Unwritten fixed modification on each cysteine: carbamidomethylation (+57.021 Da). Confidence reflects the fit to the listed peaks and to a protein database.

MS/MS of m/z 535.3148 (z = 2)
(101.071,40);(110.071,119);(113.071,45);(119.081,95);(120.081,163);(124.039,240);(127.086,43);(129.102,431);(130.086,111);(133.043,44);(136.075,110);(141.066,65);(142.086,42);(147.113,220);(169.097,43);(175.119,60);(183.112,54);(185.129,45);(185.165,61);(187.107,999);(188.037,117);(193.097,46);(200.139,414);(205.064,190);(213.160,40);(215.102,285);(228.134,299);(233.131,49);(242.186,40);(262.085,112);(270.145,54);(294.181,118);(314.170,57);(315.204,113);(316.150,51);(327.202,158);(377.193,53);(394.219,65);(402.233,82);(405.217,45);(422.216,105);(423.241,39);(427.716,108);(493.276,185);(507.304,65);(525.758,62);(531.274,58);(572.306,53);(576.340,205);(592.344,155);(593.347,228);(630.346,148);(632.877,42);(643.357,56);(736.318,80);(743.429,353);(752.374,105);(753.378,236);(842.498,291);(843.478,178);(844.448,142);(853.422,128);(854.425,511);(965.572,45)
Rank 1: NLVIVESPAK, very strong
Modified residues: none
Elemental formula: C48H84N12O15
Precursor error: -2.7 ppm
Matched intensity: 30%
Observed mass: 1068.615 Da
Stretches of unproven order: N1-L2, P8-A9
Ion assignments: {"y1-H2O": 129.102, "a2": 200.139, "y7": 743.429, "b2": 228.134, "y8": 842.498, "y1": 147.113, "b3": 327.202, "y6": 630.346, "y3": 315.204, "y1-NH3": 130.086, "y4": 402.233, "y5": 531.274}
Looks chimeric with: DVTCVAQFK [z=2] - b2 215.102, y2 294.181, b3 316.150, y4 493.276, y5 592.344, y6 752.374, y7 853.422

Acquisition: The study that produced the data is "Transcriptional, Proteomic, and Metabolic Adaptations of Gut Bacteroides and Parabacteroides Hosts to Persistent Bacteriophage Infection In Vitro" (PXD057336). Digestion: trypsin. These are HCD spectra acquired on Orbitrap Exploris 480.